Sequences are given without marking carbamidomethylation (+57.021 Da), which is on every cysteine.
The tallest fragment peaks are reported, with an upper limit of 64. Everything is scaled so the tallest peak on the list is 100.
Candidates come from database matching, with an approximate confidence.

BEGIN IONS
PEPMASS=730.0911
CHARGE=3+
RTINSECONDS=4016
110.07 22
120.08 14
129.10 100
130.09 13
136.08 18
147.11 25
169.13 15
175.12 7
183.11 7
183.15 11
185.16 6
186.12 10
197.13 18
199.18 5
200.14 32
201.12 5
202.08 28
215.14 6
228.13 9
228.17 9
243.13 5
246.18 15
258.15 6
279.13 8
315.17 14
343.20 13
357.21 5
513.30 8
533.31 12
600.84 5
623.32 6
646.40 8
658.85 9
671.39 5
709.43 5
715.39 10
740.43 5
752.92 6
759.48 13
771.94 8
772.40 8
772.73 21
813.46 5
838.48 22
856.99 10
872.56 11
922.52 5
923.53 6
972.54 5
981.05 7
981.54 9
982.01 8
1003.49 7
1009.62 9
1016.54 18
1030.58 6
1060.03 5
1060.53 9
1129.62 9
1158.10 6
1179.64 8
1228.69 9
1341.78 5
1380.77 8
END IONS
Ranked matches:
1) KVN[+0.9840]GLPVVNEQHLLIGMVVK: confident, 99%
PTMs: deamidation on N3; Molecular formula: C99H170N26O27S; Theoretical neutral mass: 2187.2449 Da; Error: +3.0 ppm; Share of listed intensity explained: 49%; Backbone bonds with an ion: 15 of 19; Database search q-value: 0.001; Residues the ladder does not order: G4-L5, P6-V7, N9-Q11
Ion assignments:
129.10  y1-H2O
147.11  y1
110.07  immonium H
838.48  y15 2+
246.18  y2
130.09  y1-NH3
759.48  y7
343.20  b3
533.31  y5
872.56  y8
856.99  b16 2+
715.39  b13 2+
1009.62  y9
658.85  b12 2+
228.17  b2
513.30  b5
1380.77  y12
771.94  b14 2+
1179.64  b11
646.40  y6
981.05  y18 2+
923.53  y17 2+
1030.58  y19 2+
922.52  b17 2+
709.43  b7
740.43  y13 2+

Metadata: Proteins were proteolysed with trypsin. Precursors were fragmented using HCD; instrument: Orbitrap Exploris 480.